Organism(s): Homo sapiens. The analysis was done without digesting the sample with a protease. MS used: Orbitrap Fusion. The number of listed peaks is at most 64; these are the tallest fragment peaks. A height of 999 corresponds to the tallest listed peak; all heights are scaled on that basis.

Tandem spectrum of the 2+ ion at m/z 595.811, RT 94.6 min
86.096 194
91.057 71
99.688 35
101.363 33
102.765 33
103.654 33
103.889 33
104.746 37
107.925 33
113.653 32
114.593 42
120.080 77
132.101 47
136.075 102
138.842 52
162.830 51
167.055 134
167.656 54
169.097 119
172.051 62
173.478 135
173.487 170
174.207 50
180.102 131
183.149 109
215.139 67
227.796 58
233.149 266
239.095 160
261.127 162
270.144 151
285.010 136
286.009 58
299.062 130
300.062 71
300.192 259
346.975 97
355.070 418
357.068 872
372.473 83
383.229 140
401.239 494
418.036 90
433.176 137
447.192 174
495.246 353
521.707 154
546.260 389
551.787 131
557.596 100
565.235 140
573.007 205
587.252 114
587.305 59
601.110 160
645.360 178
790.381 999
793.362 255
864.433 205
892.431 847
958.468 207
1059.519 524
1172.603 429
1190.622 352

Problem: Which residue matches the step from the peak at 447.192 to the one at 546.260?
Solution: The gap is 99.068, which matches valine (V), residue mass 99.068.

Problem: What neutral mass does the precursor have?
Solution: Taking the proton mass 1.00728 off the m/z and then multiplying by 2 gives 1189.607 Da.

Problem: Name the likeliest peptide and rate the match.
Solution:
1. IM[Oxidation]ADVPFPATL, 99%

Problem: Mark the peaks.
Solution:
* 132.101 = y1
* 233.149 = y2
* 401.239 = y4
* 645.360 = y6
* 261.127 = b2
* 447.192 = b4
* 546.260 = b5
* 790.381 = b7
* 958.468 = b9
* 1059.519 = b10
* 215.139 = y2-H2O
* 383.229 = y4-H2O
* 270.144 = int. PAT
* 433.176 = int. M[Oxidation]ADV
* 86.096 = immonium L/I
* 120.080 = immonium F

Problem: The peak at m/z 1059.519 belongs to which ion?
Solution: What appears at m/z 1059.519 is b10, namely the first 10 residues (IMADVPFPAT), charge 1+.

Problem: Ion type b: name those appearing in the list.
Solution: b2, b4, b5, b7, b9 and b10.

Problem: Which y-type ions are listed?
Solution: y1, y2, y4 and y6.